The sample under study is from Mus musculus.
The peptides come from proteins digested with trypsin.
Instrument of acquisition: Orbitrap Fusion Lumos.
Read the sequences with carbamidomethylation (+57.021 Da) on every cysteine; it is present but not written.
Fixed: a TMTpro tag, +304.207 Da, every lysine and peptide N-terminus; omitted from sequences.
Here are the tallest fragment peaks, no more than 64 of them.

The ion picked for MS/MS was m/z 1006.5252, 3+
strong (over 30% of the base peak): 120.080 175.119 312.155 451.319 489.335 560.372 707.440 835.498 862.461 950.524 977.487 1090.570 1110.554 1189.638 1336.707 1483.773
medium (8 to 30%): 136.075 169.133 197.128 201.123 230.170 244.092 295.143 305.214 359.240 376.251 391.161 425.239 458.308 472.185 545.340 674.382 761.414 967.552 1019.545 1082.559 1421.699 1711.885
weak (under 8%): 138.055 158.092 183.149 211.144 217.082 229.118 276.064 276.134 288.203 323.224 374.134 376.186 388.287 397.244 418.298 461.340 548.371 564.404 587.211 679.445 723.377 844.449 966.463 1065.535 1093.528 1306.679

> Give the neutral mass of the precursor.
The neutral mass is 3016.554 Da, from (m/z − 1.00728) × 3.

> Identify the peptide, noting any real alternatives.
#1 AIAFQDCPVDLFFVLDTSESVALR (confident, 99%)

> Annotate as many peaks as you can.
m/z 120.080: Imm-F
m/z 158.092: y1-NH3
m/z 169.133: internal-PV-CO
m/z 175.119: y1
m/z 197.128: internal-PV
m/z 201.123: internal-DL-CO
m/z 217.082: internal-DT
m/z 229.118: internal-DL
m/z 244.092: internal-QD
m/z 276.064: internal-DC
m/z 276.134: internal-FQ
m/z 288.203: y2
m/z 295.143: internal-FF
m/z 305.214: tag ion
m/z 312.155: internal-PVD
m/z 359.240: y3
m/z 376.186: internal-DLF
m/z 376.251: b1
m/z 391.161: internal-FQD
m/z 425.239: internal-PVDL
m/z 458.308: y4
m/z 461.340: a2
m/z 472.185: internal-DCPV
m/z 489.335: b2
m/z 545.340: y5
m/z 560.372: b3
m/z 674.382: y6
m/z 679.445: a4
m/z 707.440: b4
m/z 761.414: y7
m/z 835.498: b5
m/z 844.449: y8-H2O
m/z 862.461: y8
m/z 950.524: b6
m/z 977.487: y9
m/z 1082.559: a7
m/z 1090.570: y10
m/z 1093.528: b7-NH3
m/z 1110.554: b7
m/z 1189.638: y11
m/z 1306.679: b9
m/z 1336.707: y12
m/z 1421.699: b10
m/z 1483.773: y13
m/z 1711.885: y15

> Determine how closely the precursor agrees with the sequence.
The computed m/z is 1006.5253; the error is therefore -0.1 ppm.

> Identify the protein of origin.
Collagen alpha-1(VI) chain (Col6a1, Q04857), residues 27 to 50.

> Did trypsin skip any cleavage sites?
It has none.